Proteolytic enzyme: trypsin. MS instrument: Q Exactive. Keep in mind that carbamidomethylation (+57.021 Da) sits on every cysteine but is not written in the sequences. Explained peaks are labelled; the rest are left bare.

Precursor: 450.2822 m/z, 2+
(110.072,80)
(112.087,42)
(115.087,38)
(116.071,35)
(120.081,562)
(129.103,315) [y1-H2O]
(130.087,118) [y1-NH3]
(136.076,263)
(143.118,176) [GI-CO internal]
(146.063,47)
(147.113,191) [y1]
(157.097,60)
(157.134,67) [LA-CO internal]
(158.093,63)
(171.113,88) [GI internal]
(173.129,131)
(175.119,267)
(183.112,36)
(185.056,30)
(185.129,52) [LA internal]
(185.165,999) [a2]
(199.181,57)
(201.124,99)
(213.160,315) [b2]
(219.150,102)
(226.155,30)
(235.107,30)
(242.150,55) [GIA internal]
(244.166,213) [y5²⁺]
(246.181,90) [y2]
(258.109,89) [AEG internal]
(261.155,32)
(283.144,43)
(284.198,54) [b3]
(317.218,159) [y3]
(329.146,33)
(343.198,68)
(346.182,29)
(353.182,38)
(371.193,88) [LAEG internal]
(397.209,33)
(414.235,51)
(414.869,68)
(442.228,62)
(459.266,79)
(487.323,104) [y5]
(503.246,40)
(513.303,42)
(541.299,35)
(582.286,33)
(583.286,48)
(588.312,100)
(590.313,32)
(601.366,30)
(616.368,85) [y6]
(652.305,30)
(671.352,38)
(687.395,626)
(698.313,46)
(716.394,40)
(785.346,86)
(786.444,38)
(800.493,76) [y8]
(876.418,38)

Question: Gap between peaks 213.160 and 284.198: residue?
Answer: They sit 71.038 apart, and that matches alanine (A) (residue mass 71.037).

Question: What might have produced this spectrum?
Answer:
1. VLAEGIAVK, 99%

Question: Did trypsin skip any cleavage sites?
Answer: There are none.

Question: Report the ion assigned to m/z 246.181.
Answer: Peak m/z 246.181 -> y2: the last 2 residues (VK), charge 1+.

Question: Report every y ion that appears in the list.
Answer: y1, y2, y3, y5, y6 and y8.

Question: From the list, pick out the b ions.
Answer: b2 and b3.